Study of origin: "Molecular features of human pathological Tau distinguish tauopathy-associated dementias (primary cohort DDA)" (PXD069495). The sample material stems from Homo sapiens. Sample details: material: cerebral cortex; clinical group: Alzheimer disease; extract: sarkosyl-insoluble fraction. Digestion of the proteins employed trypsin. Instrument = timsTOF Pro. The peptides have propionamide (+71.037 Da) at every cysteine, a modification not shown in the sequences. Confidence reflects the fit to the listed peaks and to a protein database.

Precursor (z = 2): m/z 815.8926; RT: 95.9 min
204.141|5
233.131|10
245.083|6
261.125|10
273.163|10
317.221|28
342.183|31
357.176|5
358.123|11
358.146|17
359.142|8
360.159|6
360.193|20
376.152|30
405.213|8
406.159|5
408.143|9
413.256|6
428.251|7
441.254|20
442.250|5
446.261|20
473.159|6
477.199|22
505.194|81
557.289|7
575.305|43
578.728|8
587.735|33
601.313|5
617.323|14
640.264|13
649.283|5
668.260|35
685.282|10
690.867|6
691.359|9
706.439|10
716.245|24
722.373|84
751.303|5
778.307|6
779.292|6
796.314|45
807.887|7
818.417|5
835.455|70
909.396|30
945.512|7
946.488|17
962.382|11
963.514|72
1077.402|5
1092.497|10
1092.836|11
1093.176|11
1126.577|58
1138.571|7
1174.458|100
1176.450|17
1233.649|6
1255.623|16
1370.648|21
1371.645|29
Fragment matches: 317.221 y3+, 405.213 internal-YQL, 406.159 internal-FEE, 428.251 y4-H2O+, 446.261 y4+, 477.199 a4+, 505.194 b4+, 557.289 y5-H2O+, 575.305 y5+, 640.264 a5+, 668.260 b5+, 722.373 y6+, 778.307 b6-H2O+, 779.292 b6-NH3+, 796.314 b6+, 835.455 y7+, 909.396 b7+, 945.512 y8-H2O+, 946.488 y8-NH3+, 963.514 y8+, 1126.577 y9+
Peptide: [+26.0157]-FTDDYQLFEELGK
Confidence: probable, 90%
Competing matches: -
Modifications: an acetaldehyde adduct on the N-terminus | Matched intensity: 53% | Bond coverage: 7 of 12 | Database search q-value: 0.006 | Protein match: Calcium/calmodulin-dependent protein kinase type II subunit gamma (CAMK2G, Q13555) | Position in protein: 10-22 | Taxon: Homo sapiens | Precursor neutral mass: 1629.771 Da | Order taken from the database: F1-D4, L11-K13